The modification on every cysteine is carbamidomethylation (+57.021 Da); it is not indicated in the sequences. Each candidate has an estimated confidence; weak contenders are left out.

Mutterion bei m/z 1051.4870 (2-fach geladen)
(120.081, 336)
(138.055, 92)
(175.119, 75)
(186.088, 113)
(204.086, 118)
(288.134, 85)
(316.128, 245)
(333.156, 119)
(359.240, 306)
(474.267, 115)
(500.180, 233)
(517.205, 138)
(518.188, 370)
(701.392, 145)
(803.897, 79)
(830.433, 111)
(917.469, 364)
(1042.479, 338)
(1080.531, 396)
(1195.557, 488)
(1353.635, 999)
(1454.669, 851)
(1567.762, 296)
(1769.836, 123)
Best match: QGFSDLTGTDYSEGAVDLAR
How sure: confident
Other candidates: none found
Elemental formula: C89H136N24O35; Monoisotopic mass: 2100.9600 Da; Matched intensity: 89%; Measured neutral mass: 2100.959 Da
Identified fragments:
- immonium F, 120.081
- y1, 175.119
- b2, 186.088
- b3-NH3, 316.128
- b3, 333.156
- y3, 359.240
- y4, 474.267
- b5-H2O, 517.205
- b5-NH3, 518.188
- y7, 701.392
- y8, 830.433
- y9, 917.469
- parent-H2O++, 1042.479
- y10, 1080.531
- y11, 1195.557
- y13, 1353.635
- y14, 1454.669
- y15, 1567.762

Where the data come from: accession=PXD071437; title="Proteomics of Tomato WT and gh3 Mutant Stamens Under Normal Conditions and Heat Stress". The sample was taken from Solanum lycopersicum. Sample details: strain: Micro-Tom; material: stamens from 10 mm floral buds. For digestion, trypsin was used. Tandem mass spectra were obtained on Q Exactive.